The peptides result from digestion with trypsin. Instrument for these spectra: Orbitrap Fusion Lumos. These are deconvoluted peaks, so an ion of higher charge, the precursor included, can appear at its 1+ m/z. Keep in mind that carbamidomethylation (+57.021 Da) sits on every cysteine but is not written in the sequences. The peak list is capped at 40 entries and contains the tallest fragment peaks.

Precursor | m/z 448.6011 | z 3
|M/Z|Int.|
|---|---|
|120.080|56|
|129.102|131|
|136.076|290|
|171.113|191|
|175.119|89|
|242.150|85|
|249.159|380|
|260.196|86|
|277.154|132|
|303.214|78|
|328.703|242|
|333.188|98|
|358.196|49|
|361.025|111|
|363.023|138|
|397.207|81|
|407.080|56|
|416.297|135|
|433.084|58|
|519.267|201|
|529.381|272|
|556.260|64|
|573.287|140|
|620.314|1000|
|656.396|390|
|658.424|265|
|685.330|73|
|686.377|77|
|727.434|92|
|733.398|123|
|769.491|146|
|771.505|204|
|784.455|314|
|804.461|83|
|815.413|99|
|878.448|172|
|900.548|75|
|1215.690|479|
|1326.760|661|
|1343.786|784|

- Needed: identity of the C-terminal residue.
  R (arginine).

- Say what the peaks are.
  175.119: y1+ +R | 303.214: y2+ +K | 416.297: y3+ +L | 529.381: y4+ +L | 658.424: y5+ +E | 771.505: y6+ +I | 900.548: y7+ +E | 1215.690: y10+ +SDL | 573.287: b5+ | 686.377: b6+ +I | 815.413: b7+ +E | 556.260: b5-NH3+ | 1343.786: p+

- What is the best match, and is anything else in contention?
  KSDLEIELLKR
Confidence: 0.99